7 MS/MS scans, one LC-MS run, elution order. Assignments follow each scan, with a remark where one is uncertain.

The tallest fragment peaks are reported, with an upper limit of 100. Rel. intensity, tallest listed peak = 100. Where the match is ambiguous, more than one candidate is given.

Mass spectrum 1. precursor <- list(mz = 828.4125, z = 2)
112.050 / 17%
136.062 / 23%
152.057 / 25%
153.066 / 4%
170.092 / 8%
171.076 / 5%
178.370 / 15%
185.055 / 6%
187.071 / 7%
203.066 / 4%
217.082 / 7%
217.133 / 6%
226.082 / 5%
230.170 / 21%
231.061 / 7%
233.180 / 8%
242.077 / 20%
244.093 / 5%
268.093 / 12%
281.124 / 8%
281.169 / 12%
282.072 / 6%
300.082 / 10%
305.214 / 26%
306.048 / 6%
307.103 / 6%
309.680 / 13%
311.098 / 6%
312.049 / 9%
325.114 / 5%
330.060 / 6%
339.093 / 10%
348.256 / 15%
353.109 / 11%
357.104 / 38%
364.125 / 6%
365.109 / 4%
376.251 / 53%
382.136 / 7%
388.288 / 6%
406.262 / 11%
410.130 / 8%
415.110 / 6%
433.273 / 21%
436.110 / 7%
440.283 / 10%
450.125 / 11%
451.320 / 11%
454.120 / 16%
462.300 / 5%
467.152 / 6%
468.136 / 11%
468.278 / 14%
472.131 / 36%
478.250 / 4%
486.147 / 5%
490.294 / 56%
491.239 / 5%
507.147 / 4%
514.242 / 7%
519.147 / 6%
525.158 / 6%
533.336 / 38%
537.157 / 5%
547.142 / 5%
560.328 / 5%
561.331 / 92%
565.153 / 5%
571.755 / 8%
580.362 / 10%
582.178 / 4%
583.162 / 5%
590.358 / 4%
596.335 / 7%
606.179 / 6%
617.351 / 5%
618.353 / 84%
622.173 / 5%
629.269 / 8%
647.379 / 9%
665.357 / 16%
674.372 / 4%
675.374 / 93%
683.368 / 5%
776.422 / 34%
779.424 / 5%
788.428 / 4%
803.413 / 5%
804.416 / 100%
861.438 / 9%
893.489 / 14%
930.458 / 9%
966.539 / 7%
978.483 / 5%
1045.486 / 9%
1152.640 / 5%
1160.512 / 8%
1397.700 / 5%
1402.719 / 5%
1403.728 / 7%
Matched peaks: 451.320 is y1+ | 580.362 is y2+ | 893.489 is y5+ | 468.278 is b1+ | 596.335 is b2+ | 665.357 is b3-H3PO4+ | 978.483 is b6-H3PO4+ | 440.283 is a1+ | 779.424 is precursor-H3PO4++ | 305.214 is whole tag
Candidate: (tmtpro)-YQS(ph)PTDEK(tmtpro) (medium, 70%)
Precursor neutral mass: 1654.810 Da

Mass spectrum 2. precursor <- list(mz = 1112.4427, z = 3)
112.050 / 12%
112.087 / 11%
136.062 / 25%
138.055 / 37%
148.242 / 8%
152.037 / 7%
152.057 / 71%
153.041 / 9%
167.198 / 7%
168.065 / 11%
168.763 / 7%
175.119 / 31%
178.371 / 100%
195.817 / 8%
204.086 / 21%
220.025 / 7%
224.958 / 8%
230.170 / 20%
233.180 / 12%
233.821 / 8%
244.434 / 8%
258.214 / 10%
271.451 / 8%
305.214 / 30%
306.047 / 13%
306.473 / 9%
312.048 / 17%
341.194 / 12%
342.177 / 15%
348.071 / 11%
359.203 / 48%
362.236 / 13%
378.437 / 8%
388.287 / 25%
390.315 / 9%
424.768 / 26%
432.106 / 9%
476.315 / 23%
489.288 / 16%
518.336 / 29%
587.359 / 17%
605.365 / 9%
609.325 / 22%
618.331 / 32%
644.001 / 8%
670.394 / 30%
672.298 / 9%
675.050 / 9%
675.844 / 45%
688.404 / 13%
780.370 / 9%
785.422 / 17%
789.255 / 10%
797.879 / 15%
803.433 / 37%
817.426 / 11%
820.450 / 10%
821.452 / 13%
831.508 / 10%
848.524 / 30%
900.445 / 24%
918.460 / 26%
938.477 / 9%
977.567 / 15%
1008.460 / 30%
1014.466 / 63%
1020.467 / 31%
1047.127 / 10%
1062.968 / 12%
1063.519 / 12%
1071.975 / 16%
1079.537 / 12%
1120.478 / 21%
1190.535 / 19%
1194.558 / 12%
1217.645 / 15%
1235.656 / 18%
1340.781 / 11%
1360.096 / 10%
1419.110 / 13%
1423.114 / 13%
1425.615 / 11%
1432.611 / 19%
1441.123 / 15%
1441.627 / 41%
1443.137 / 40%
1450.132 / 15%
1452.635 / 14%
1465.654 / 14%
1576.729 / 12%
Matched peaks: 175.119 is y1+ | 359.203 is y3+ | 848.524 is y5+ | 424.768 is y5++ | 977.567 is y6+ | 489.288 is y6++ | 1235.656 is y8+ | 618.331 is y8++ | 675.844 is y9++ | 797.879 is y11++ | 362.236 is b1+ | 518.336 is b2+ | 605.365 is b3+ | 341.194 is y3-H2O+ | 342.177 is y3-NH3+ | 831.508 is y5-NH3+ | 1217.645 is y8-H2O+ | 609.325 is y8-H2O++ | 1576.729 is y11-H2O+ | 587.359 is b3-H2O+ | 688.404 is b4-H3PO4+ | 803.433 is b5-H3PO4+ | 918.460 is b6-H3PO4+ | 112.087 is immonium R-NH3 | 305.214 is whole tag
Candidate: (tmtpro)-GRST(ph)DDY(ph)S(ph)EADEDDEEEGK(tmtpro)PSR (medium, 65%); else (tmtpro)-GRS(ph)TDDY(ph)S(ph)EADEDDEEEGK(tmtpro)PSR (very low, 25%)
The site of the modification is ambiguous.
Protein: Remodeling and spacing factor 1 (Rsf1, E9PWW9); Precursor neutral mass: 3334.306 Da

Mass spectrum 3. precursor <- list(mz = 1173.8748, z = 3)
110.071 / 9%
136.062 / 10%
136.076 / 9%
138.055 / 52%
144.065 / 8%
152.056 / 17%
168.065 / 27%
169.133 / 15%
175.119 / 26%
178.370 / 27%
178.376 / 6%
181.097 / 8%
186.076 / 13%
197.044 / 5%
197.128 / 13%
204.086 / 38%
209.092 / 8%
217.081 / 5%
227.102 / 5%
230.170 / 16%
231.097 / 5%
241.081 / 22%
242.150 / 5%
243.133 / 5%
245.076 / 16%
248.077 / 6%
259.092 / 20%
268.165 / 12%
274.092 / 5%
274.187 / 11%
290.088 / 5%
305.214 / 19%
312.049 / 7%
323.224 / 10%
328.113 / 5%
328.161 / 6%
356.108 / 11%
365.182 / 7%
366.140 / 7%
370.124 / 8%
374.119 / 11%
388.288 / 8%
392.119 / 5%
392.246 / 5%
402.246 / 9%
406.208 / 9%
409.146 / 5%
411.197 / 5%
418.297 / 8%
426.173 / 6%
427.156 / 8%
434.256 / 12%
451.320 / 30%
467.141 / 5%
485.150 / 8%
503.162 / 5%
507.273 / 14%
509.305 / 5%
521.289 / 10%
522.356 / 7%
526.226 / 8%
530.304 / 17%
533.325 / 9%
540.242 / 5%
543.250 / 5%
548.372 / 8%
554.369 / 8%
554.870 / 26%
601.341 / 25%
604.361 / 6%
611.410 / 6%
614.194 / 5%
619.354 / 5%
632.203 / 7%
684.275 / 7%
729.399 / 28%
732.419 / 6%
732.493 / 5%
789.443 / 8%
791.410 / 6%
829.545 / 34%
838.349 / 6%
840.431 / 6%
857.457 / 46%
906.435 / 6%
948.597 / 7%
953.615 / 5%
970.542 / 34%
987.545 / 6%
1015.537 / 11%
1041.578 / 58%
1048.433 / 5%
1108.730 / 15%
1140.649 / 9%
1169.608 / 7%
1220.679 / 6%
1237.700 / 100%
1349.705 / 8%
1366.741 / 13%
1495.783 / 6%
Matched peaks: 451.320 is y1+ | 522.356 is y2+ | 732.493 is y4+ | 829.545 is y5+ | 418.297 is b1+ | 604.361 is b3+ | 732.419 is b4+ | 789.443 is b5+ | 1015.537 is b7+ | 1169.608 is b9+ | 1349.705 is b11-H3PO4+ | 987.545 is a7+ | 305.214 is whole tag
Candidate: (tmtpro)-LGEQGPEPGPT(ph)PPQT(ph)PT(ph)PPST(ph)PPLAK(tmtpro) (very low, 25%); else (tmtpro)-LGEQGPEPGPT(ph)PPQT(ph)PTPPS(ph)T(ph)PPLAK(tmtpro) (very low, 20%); else (tmtpro)-LGEQGPEPGPT(ph)PPQTPT(ph)PPS(ph)T(ph)PPLAK(tmtpro) (very low, 15%); else (tmtpro)-LGEQGPEPGPT(ph)PPQT(ph)PT(ph)PPS(ph)TPPLAK(tmtpro) (very low, 10%)
The site of the modification is ambiguous.
Precursor neutral mass: 3518.603 Da

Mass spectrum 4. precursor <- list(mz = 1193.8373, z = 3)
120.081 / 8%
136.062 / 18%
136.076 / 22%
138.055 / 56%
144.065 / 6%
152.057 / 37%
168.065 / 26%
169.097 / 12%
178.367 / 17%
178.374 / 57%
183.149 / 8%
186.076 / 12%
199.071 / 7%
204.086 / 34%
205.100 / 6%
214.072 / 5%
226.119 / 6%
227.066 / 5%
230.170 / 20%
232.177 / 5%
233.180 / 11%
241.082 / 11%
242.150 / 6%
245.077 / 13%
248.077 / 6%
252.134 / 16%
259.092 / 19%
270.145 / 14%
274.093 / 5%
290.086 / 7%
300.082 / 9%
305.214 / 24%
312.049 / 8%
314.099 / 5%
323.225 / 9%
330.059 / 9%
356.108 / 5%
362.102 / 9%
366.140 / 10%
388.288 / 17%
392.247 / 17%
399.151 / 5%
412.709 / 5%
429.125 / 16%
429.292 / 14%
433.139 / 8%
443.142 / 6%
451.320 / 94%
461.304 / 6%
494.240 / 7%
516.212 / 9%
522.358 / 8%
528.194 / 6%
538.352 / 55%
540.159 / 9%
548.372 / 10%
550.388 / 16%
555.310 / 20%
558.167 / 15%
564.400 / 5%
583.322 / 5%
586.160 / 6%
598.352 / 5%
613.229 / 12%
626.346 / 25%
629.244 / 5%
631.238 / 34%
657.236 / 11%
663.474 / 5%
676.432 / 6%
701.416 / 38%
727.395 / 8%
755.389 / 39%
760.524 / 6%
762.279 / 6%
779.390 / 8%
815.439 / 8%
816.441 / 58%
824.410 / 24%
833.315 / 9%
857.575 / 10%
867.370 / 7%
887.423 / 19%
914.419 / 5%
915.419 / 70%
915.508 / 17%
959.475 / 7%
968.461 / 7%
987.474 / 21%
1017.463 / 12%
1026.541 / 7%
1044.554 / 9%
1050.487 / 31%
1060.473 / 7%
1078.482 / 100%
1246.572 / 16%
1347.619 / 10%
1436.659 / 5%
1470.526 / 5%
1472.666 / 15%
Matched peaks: 451.320 is y1+ | 538.352 is y2+ | 701.416 is y3+ | 816.441 is y4+ | 915.508 is y5+ | 1044.554 is y6+ | 392.247 is b1+ | 555.310 is b2+ | 626.346 is b3+ | 755.389 is b4+ | 915.419 is b5+ | 1078.482 is b6+ | 1246.572 is b8+ | 1347.619 is b9+ | 1026.541 is y6-H2O+ | 1472.666 is y10-H3PO4+ | 1060.473 is b6-H2O+ | 598.352 is a3+ | 727.395 is a4+ | 887.423 is a5+ | 1050.487 is a6+ | 252.134 is internal-PAT-H2O | 270.145 is internal-PAT | 362.102 is internal-MDD | 433.139 is internal-DDMA | 516.212 is internal-PATMD | 631.238 is internal-PATMDD | 136.076 is immonium Y | 305.214 is whole tag
Candidate: (tmtpro)-SYAEC(cam)YPATMDDMAVDS(ph)DEEVDYSK(tmtpro) (high, 98%)
Cleavages seen: 14 of 24; Protein: Protein Red (Ik, Q9Z1M8); Precursor neutral mass: 3578.490 Da

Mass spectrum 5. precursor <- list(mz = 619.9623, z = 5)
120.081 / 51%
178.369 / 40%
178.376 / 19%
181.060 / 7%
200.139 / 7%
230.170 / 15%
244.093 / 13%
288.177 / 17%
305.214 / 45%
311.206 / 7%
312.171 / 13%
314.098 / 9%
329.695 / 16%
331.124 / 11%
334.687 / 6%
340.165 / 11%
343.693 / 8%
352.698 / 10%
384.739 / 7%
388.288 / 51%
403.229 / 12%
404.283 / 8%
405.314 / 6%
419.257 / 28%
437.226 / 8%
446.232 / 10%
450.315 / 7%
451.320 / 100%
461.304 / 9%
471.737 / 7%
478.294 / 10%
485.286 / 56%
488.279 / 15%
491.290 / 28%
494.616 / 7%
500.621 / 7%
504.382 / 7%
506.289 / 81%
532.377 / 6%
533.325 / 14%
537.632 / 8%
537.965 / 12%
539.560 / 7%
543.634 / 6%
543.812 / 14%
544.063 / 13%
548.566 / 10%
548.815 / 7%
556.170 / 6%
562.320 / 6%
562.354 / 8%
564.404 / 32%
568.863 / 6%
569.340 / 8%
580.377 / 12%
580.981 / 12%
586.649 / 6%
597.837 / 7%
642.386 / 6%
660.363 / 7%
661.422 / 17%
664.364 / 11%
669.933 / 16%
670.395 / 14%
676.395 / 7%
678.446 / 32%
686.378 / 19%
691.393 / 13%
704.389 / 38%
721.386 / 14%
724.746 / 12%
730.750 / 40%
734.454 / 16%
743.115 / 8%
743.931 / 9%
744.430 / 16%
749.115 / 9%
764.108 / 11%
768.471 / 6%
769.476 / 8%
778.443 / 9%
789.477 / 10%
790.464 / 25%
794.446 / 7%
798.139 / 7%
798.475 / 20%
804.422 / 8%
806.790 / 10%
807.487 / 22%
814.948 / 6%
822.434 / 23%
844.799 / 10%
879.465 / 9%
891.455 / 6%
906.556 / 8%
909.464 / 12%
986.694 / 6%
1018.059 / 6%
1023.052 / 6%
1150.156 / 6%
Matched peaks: 451.320 is y1+ | 564.404 is y2+ | 678.446 is y3+ | 807.487 is y4+ | 906.556 is y5+ | 669.933 is y6++ | 734.454 is y7++ | 749.115 is y11+++ | 798.139 is y12+++ | 419.257 is b1+ | 506.289 is b2+ | 704.389 is b4+ | 642.386 is b6++ | 814.948 is b9++ | 879.465 is b10++ | 730.750 is b11+++ | 806.790 is b13+++ | 844.799 is b14+++ | 661.422 is y3-NH3+ | 789.477 is y4-H2O+ | 790.464 is y4-NH3+ | 488.279 is b2-H2O+ | 686.378 is b4-H2O+ | 478.294 is a2+ | 676.395 is a4+ | 244.093 is internal-EN | 504.382 is internal-K(tmtpro)V-CO | 532.377 is internal-K(tmtpro)V | 562.354 is internal-EK(tmtpro) | 580.377 is internal-FK(tmtpro) | 691.393 is internal-EEK(tmtpro) | 778.443 is internal-K(tmtpro)S(-h2o)FE | 120.081 is immonium F | 305.214 is whole tag
Candidate: (tmtpro)-NSPTFK(tmtpro)S(-h2o)FEEK(tmtpro)VENLK(tmtpro) (medium, 75%); else (tmtpro)-NSPTFK(tmtpro)SFE(-h2o)EK(tmtpro)VENLK(tmtpro) (very low, 10%)
The site of the modification is ambiguous.
Protein: Tumor protein D52 (Tpd52, Q62393); Precursor neutral mass: 3094.775 Da

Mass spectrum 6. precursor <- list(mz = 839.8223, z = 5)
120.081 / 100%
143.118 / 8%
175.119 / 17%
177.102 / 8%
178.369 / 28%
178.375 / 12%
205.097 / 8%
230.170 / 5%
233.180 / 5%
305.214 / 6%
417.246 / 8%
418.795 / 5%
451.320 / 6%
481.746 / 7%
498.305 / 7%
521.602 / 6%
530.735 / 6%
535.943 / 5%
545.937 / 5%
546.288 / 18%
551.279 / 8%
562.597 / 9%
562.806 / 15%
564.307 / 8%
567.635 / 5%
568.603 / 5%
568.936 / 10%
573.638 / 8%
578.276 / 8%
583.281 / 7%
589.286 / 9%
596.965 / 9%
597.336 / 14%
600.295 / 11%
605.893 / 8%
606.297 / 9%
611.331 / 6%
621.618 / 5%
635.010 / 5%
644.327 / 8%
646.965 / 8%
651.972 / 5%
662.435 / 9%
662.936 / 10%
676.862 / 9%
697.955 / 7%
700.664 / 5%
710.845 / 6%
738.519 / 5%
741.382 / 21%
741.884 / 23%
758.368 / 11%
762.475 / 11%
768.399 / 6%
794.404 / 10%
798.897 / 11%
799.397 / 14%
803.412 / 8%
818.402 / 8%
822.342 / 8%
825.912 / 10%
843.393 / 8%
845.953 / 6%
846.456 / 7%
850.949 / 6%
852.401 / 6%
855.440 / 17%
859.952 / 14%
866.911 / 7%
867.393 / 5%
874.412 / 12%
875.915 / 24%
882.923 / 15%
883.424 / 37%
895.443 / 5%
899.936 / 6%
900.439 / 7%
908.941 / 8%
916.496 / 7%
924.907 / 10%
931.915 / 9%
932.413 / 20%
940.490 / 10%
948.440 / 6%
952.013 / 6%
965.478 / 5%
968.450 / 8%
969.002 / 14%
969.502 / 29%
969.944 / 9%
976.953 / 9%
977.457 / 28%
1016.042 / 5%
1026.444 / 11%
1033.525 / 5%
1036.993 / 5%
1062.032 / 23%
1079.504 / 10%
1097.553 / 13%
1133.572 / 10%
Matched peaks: 175.119 is y1+ | 417.246 is y3+ | 546.288 is y4+ | 758.368 is y6+ | 562.806 is y9++ | 676.862 is y11++ | 741.382 is y12++ | 798.897 is y13++ | 855.440 is y14++ | 940.490 is y16++ | 969.002 is y17++ | 1033.525 is y18++ | 1062.032 is y19++ | 1097.553 is y20++ | 530.735 is b6++ | 852.401 is b12++ | 568.603 is b12+++ | 908.941 is b13++ | 606.297 is b13+++ | 965.478 is b14++ | 481.746 is b6-H3PO4++ | 578.276 is b7-H2O++ | 803.412 is b12-H3PO4++ | 843.393 is b12-H2O++ | 859.952 is b13-H3PO4++ | 899.936 is b13-H2O++ | 916.496 is b14-H3PO4++ | 952.013 is b15-H3PO4++ | 1016.042 is b17-H3PO4++ | 305.214 is whole tag | 568.936 is b12+++ isotope | 741.884 is y12++ isotope | 799.397 is y13++ isotope | 900.439 is b13-H2O++ isotope | 969.502 is y17++ isotope
Candidate: (tmtpro)-RTSS(ph)EDLRDATSLLAAGEGGLLDEVEPLRPDELER selected as M+1 (low, 40%); else (tmtpro)-RTS(ph)SEDLRDATSLLAAGEGGLLDEVEPLRPDELER selected as M+1 (low, 40%); else (tmtpro)-RT(ph)SSEDLRDATSLLAAGEGGLLDEVEPLRPDELER selected as M+1 (very low, 20%)
The site of the modification is ambiguous.
Protein: SLAIN motif-containing protein 2 (Slain2, Q8CI08); Precursor neutral mass: 4194.075 Da (M+1 peak)

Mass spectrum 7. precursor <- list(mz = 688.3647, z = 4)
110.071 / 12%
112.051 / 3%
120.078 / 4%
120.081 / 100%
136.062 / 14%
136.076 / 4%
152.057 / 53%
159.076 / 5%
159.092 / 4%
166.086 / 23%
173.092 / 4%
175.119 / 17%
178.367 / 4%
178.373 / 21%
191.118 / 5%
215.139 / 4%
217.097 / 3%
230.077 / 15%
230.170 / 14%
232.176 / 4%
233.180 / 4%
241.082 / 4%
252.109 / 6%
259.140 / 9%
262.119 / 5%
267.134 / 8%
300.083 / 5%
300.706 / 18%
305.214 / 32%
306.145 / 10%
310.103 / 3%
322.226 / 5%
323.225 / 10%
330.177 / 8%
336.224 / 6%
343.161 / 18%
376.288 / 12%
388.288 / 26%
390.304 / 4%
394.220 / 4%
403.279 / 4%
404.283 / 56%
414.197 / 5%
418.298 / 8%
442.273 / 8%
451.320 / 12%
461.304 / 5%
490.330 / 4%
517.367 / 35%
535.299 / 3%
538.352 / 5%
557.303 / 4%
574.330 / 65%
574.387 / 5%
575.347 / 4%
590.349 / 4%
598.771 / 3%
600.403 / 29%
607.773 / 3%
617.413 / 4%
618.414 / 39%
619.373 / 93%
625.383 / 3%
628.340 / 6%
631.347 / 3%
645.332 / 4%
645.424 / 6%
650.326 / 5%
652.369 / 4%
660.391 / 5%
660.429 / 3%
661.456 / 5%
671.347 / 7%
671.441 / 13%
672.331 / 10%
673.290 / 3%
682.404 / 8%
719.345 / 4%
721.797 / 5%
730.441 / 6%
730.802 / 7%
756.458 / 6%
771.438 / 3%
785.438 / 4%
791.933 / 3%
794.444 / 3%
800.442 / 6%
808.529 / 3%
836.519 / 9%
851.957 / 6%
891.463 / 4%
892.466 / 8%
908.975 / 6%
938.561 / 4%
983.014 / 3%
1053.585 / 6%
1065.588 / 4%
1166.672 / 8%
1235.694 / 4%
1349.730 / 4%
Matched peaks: 166.086 is y1+ | 267.134 is y2+ | 756.458 is y4+ | 404.283 is b1+ | 517.367 is b2+ | 618.414 is b3+ | 836.519 is b5+ | 1065.588 is b7+ | 1235.694 is b9+ | 1349.730 is b10+ | 800.442 is b12++ | 306.145 is y3-H2O+ | 938.561 is y6-H3PO4+ | 1053.585 is y7-H3PO4+ | 1166.672 is y8-H3PO4+ | 652.369 is y9-H3PO4++ | 794.444 is y12-H3PO4++ | 851.957 is y13-H3PO4++ | 908.975 is y14-H3PO4++ | 600.403 is b3-H2O+ | 671.441 is b4-H2O+ | 791.933 is b12-NH3++ | 892.466 is b14-H3PO4++ | 376.288 is a1+ | 808.529 is a5+ | 110.071 is immonium H | 120.081 is immonium F | 305.214 is whole tag
Candidate: (tmtpro)-VITAFNDGLNHLDS(ph)LK(tmtpro)GTF (high, 99%)
Cleavages seen: 11 of 18; Precursor neutral mass: 2749.430 Da

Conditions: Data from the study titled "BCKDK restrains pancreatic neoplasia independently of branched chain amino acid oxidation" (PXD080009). organism=Mus musculus. Sample conditions: material: pancreas tissue; extract: phosphopeptide enrichment (Fe-NTA). Proteolysis: trypsin. Fragmentation was carried out by HCD, with Orbitrap Fusion Lumos as the instrument.